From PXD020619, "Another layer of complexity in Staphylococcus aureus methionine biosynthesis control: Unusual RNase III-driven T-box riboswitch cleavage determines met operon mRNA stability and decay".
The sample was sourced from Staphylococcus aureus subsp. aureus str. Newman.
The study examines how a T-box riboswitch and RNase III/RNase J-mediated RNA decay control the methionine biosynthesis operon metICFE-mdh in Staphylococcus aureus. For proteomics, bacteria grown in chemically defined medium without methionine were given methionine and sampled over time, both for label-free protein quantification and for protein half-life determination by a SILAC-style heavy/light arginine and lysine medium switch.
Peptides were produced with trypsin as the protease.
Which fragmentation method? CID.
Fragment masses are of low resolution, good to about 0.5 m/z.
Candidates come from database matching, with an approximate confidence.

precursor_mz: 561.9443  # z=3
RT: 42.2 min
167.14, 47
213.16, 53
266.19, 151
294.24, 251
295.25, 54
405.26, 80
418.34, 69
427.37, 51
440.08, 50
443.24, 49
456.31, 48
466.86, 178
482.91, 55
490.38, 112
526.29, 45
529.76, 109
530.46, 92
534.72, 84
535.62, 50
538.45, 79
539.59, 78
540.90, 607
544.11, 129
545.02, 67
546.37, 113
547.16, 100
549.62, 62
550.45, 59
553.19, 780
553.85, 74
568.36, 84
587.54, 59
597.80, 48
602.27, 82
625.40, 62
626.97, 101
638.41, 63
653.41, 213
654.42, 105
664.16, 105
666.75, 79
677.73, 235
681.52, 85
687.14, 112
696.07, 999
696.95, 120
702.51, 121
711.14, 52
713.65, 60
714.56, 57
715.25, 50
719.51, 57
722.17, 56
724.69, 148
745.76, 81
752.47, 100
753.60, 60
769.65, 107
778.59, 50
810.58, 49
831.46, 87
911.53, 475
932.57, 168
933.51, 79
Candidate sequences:
  H(+57.02)VPVYVTEDM(+15.99)VGHK - 40%
  (+57.02)-HVPVYVTEDM(+15.99)VGHK - 40%
Localization is not certain.
From protein: Small ribosomal subunit protein uS19 (rpsS, A6QJ88)
Species: Staphylococcus aureus
Measured neutral mass: 1682.811 Da
Assignments (best match):
m/z 702.51: y6
m/z 831.46: y7
m/z 932.57: y8
m/z 466.86: y8(2+)
m/z 597.80: y10(2+)
m/z 696.07: y12(2+)
m/z 745.76: y13(2+)
m/z 294.24: b2
m/z 490.38: b4
m/z 653.41: b5
m/z 752.47: b6
m/z 427.37: b7(2+)
m/z 769.65: b13(2+)
m/z 687.14: y12-H2O(2+)
m/z 418.34: b7-H2O(2+)
m/z 167.14: a1
m/z 625.40: a5
m/z 266.19: a2 or y2-H2O
m/z 654.42: b5 M+1
m/z 753.60: b6 M+1
m/z 933.51: y8 M+1